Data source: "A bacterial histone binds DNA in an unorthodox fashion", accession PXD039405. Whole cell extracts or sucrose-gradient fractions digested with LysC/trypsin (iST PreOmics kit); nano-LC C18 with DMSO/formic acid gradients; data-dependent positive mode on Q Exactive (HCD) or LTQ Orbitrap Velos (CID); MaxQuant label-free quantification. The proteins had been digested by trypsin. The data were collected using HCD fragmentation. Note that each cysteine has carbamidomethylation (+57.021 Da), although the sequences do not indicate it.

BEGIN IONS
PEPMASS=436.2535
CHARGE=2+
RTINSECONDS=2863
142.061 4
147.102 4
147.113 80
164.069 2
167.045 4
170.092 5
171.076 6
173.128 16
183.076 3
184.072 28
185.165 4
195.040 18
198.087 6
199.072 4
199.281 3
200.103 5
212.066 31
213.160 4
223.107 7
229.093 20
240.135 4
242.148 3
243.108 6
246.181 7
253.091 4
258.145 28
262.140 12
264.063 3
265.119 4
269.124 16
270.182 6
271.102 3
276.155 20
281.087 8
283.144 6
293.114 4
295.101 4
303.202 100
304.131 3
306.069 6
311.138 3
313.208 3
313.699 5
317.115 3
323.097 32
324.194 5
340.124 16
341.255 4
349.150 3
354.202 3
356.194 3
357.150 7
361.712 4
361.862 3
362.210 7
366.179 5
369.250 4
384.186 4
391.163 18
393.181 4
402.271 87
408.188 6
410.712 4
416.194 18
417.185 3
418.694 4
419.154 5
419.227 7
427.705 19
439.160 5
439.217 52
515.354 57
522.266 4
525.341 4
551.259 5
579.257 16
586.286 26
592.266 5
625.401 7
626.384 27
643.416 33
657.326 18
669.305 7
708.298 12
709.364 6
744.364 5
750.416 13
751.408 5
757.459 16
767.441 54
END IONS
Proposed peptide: NNQLVGVK
How sure: near certain
Also possible: none
Chemical formula: C37H66N12O12 | Theoretical neutral mass: 870.4923 Da | Cleavages seen: 7 of 7 | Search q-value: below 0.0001 | Neutral mass: 870.492 Da | Residues the ladder does not order: none
Interpreted peaks: y1 = 147.113 | int. LV-28 = 185.165 | b2-17 = 212.066 | int. LV = 213.160 | b2 = 229.093 | int. QL = 242.148 | int. NQ = 243.108 | y2 = 246.181 | int. LVG = 270.182 | y3 = 303.202 | y6-17^2 = 313.699 | b3-17 = 340.124 | int. NQL = 356.194 | b3 = 357.150 | int. LVGV = 369.250 | y4 = 402.271 | y5 = 515.354 | y6-17 = 626.384 | y6 = 643.416 | y7 = 757.459